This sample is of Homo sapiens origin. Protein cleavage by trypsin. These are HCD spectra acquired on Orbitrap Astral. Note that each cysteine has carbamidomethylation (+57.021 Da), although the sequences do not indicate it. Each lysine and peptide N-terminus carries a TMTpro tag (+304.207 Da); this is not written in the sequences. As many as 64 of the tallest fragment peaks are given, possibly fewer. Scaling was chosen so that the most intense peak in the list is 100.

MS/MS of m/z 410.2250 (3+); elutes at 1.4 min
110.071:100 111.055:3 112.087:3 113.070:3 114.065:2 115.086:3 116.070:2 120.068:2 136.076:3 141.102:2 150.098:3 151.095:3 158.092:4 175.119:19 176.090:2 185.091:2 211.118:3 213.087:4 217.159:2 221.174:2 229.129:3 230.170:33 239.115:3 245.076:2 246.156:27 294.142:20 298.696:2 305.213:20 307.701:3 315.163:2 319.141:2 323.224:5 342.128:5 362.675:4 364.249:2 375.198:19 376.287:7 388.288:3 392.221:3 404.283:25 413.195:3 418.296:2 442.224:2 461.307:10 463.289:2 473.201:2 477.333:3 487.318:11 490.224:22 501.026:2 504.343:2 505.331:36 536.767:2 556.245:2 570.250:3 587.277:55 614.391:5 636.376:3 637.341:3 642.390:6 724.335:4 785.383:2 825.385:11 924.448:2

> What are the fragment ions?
{"y_1 +R": 175.12, "y_2 +A": 246.16, "y_3 +E": 375.20, "y_4 +D": 490.22, "y_5 +P": 587.28, "y_5^2": 294.14, "y_6 +H": 724.34, "y_6^2": 362.68, "y_7 +T": 825.39, "y_7^2": 413.20, "b_1 +V": 404.28, "b_2 +T": 505.33, "b_3 +H": 642.39, "y_1-NH3": 158.09, "y_2-NH3": 229.13, "y_4-NH3": 473.20, "y_5-NH3": 570.25, "b_2-H2O": 487.32, "a_1": 376.29, "a_2": 477.33, "a_3": 614.39, "int. PD-CO": 185.09, "int. TH-CO": 211.12, "int. PD": 213.09, "int. TH": 239.12, "int. DE": 245.08, "int. PDE": 342.13, "H immonium": 110.07, "R-NH3 immonium": 112.09, "whole tag": 305.21}

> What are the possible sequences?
{"VTHPDEAR": "confident"}

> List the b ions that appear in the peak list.
b1, b2 and b3.

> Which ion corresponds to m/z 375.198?
m/z 375.198 represents y_3, namely the last 3 residues (EAR), charge 1+.

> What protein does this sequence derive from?
Polyphosphoinositide phosphatase (FIG4, Q92562), residues 142 to 149.

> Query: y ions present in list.
y1, y2, y3, y4, y5, y6 and y7.